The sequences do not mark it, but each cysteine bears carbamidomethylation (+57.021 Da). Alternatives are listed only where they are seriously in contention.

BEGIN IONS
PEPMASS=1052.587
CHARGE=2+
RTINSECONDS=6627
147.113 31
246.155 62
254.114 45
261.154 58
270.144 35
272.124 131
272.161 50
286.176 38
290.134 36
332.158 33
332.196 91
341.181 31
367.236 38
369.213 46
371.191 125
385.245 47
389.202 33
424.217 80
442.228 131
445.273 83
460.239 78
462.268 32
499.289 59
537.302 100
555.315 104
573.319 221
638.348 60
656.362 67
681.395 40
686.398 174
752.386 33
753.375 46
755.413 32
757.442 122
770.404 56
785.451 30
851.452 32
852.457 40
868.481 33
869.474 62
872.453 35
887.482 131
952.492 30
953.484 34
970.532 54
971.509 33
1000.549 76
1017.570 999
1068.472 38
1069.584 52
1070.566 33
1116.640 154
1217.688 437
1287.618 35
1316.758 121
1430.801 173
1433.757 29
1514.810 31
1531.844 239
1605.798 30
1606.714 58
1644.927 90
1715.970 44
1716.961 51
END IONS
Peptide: TSTVALTNVTVPYALQIANK
Match confidence: high, 99%
Mods: none | Elemental formula: C94H158N24O30 | Matched intensity: 73% | Protein's organism: Bacillus atrophaeus | Observed mass: 2103.159 Da | Order not fixed by the main ion series: T1-T3, P12-L15
Assigned peaks: y1 147.113, y2 261.154, y3 332.196, y4 445.273, y9 1017.570, y10 1116.640, y11 1217.688, y12 1316.758, y13 1430.801, y15 1644.927, y16 1715.970, b3 290.134, b4 389.202, b5 460.239, b6 573.319, b9 887.482, b15 1531.844, y9-NH3 1000.549, b3-H2O 272.124, b4-H2O 371.191, b5-H2O 442.228, b6-H2O 555.315, b7-H2O 656.362, b8-H2O 770.404, b9-H2O 869.474, b10-NH3 971.509, b11-H2O 1069.584, b11-NH3 1070.566, b15-NH3 1514.810, int(TVA) 272.161, int(ALT) 286.176, int(PYA) 332.158, int(TVAL) 385.245, y16 iso1 1716.961

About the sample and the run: The sample is from Bacillus atrophaeus ATCC 9372. Digestion protease: trypsin. Data were collected on Q Exactive HF.